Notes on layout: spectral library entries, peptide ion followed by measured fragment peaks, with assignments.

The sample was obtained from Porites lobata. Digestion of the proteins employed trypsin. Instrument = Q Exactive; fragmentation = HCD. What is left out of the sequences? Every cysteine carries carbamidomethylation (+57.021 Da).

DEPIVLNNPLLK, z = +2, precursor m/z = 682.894
m/z = 97.395, intensity = 3
m/z = 101.175, intensity = 4
m/z = 102.055, intensity = 5, id = imm. E
m/z = 104.053, intensity = 2
m/z = 116.071, intensity = 1
m/z = 120.081, intensity = 7
m/z = 129.102, intensity = 6, id = y1-H2O
m/z = 130.086, intensity = 7, id = y1-NH3
m/z = 136.076, intensity = 10
m/z = 147.113, intensity = 12, id = y1
m/z = 181.060, intensity = 6
m/z = 183.149, intensity = 100, id = int(PI-CO)
m/z = 185.165, intensity = 3, id = int(IV-CO)
m/z = 199.071, intensity = 4
m/z = 201.087, intensity = 2
m/z = 211.144, intensity = 68, id = int(PI)
m/z = 213.160, intensity = 2, id = int(IV)
m/z = 217.082, intensity = 25, id = a2
m/z = 228.134, intensity = 1, id = int(LN)
m/z = 233.165, intensity = 3
m/z = 245.077, intensity = 27, id = b2
m/z = 249.123, intensity = 1
m/z = 260.197, intensity = 10, id = y2
m/z = 261.160, intensity = 4
m/z = 263.102, intensity = 2
m/z = 272.171, intensity = 2
m/z = 277.118, intensity = 2
m/z = 310.212, intensity = 28, id = int(PIV)
m/z = 314.134, intensity = 1, id = a3
m/z = 324.119, intensity = 4, id = b3-H2O
m/z = 324.228, intensity = 3, id = int(PLL)
m/z = 342.129, intensity = 23, id = b3
m/z = 374.721, intensity = 4
m/z = 395.302, intensity = 3
m/z = 409.208, intensity = 2
m/z = 422.202, intensity = 4
m/z = 423.297, intensity = 4, id = int(PIVL)
m/z = 427.219, intensity = 6, id = a4
m/z = 437.203, intensity = 2, id = b4-H2O
m/z = 438.271, intensity = 2, id = int(NPLL)
m/z = 439.229, intensity = 4, id = int(LNNP)
m/z = 455.214, intensity = 13, id = b4
m/z = 470.333, intensity = 20, id = y4
m/z = 535.289, intensity = 4
m/z = 537.340, intensity = 1, id = int(PIVLN)
m/z = 552.312, intensity = 3
m/z = 554.282, intensity = 6, id = b5
m/z = 560.858, intensity = 41, id = y10(2+)
m/z = 563.292, intensity = 2
m/z = 584.377, intensity = 8, id = y5
m/z = 634.356, intensity = 3
m/z = 651.381, intensity = 5, id = int(PIVLNN)
m/z = 665.396, intensity = 2
m/z = 698.419, intensity = 30, id = y6
m/z = 747.432, intensity = 2
m/z = 750.372, intensity = 3
m/z = 811.503, intensity = 54, id = y7
m/z = 861.519, intensity = 3
m/z = 897.438, intensity = 3
m/z = 910.571, intensity = 81, id = y8
m/z = 910.667, intensity = 1
m/z = 1012.466, intensity = 2
m/z = 1023.655, intensity = 14, id = y9
m/z = 1120.711, intensity = 13, id = y10
Estimated confidence: high